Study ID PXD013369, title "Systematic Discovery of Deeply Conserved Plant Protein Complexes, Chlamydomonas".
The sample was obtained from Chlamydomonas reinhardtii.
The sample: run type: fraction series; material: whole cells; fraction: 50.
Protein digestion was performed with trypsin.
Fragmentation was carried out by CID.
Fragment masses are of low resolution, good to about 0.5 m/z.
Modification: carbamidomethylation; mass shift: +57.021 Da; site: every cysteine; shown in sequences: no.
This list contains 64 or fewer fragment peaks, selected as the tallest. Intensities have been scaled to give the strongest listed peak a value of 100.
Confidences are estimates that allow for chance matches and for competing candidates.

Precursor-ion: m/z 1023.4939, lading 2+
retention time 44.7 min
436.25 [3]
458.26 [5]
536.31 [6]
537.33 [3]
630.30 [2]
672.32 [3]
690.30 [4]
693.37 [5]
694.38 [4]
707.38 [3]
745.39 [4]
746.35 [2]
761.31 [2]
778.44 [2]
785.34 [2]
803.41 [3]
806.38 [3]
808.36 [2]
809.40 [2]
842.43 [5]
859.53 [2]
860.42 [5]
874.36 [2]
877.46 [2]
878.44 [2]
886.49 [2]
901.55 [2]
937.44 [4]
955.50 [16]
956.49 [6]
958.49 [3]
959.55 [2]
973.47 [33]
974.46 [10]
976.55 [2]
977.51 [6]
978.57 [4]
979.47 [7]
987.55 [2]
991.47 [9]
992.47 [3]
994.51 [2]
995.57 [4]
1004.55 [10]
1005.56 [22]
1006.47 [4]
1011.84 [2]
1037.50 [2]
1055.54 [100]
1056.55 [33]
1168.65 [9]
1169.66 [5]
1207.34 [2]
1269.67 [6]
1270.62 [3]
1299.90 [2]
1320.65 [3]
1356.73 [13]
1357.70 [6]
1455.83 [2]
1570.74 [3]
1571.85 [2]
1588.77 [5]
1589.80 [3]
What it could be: {"STAMEAVSTIPGGVDTAPEGR": "99%"}
Mods: none
Molecular formula: C84H140N24O33S
Monoisotopic mass: 2044.9735 Da
Backbone bonds with an ion: 10 of 20
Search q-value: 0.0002
Protein match: Vacuolar protein sorting-associated protein 54 (CHLRE_02g087551v5, A0A2K3E109)
Protein positions: 1323-1343
Taxon: Chlamydomonas reinhardtii
Residues whose order the peaks leave open: S1-A6, G13-V14, T16-A17, P18-R21
Explained peaks: {"458.26": "y4", "630.30": "y6 +TA", "745.39": "y7 +D", "901.55": "y9 +GV", "958.49": "y10 +G", "1055.54": "y11 +P", "1168.65": "y12 +I", "1269.67": "y13 +T", "1356.73": "y14 +S", "1455.83": "y15 +V", "690.30": "b7", "991.47": "b10 +STI", "1588.77": "b17", "1037.50": "y11-H2O", "672.32": "b7-H2O", "860.42": "b9-H2O", "973.47": "b10-H2O", "1570.74": "b17-H2O", "746.35": "y7 iso1", "959.55": "y10 iso1", "974.46": "b10-H2O iso1", "992.47": "b10 iso1", "1056.55": "y11 iso1", "1169.66": "y12 iso1", "1270.62": "y13 iso1", "1357.70": "y14 iso1", "1571.85": "b17-H2O iso1", "1589.80": "b17 iso1"}